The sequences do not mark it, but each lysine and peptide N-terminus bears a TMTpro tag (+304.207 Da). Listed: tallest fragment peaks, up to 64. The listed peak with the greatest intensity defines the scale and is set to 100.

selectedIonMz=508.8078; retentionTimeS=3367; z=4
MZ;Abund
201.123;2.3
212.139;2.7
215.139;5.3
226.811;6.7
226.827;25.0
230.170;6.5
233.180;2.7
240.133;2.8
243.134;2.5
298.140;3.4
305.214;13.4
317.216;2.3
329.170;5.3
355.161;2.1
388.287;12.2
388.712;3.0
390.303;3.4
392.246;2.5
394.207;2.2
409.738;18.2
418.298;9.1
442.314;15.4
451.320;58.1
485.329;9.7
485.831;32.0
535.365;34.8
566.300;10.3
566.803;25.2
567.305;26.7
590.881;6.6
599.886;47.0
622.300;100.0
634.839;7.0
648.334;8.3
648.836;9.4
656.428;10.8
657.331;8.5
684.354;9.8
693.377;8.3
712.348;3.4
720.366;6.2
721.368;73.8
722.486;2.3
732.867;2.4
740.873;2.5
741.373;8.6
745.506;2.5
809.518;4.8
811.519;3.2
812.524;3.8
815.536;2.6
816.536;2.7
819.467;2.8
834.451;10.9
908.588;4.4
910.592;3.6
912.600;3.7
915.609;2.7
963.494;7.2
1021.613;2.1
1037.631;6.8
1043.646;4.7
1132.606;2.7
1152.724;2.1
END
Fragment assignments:
* 451.320 = y1
* 442.314 = y2++
* 485.831 = y3++
* 535.365 = y4++
* 599.886 = y5++
* 656.428 = y6++
* 392.246 = b1
* 622.300 = b3
* 721.368 = b4
* 834.451 = b5
* 963.494 = b6
* 590.881 = y5-H2O++
* 693.377 = a4
* 215.139 = internal IE-CO
* 243.134 = internal IE
* 305.214 = tag ion
Interpretation: SDDVIEVSKK
P(correct): 99%
Monoisotopic mass: 2031.2034 Da
Precursor error: -0.6 ppm
Bonds covered: 8 of 9
Species: Bdellovibrio bacteriovorus
Observed mass: 2031.202 Da
Order taken from the database: none

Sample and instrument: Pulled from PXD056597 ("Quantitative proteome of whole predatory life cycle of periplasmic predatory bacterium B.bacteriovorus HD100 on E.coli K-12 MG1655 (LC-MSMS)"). Sampled organism(s): Bdellovibrio bacteriovorus HD100. Peptides were produced with trypsin as the protease. Instrument used: Orbitrap Fusion Lumos.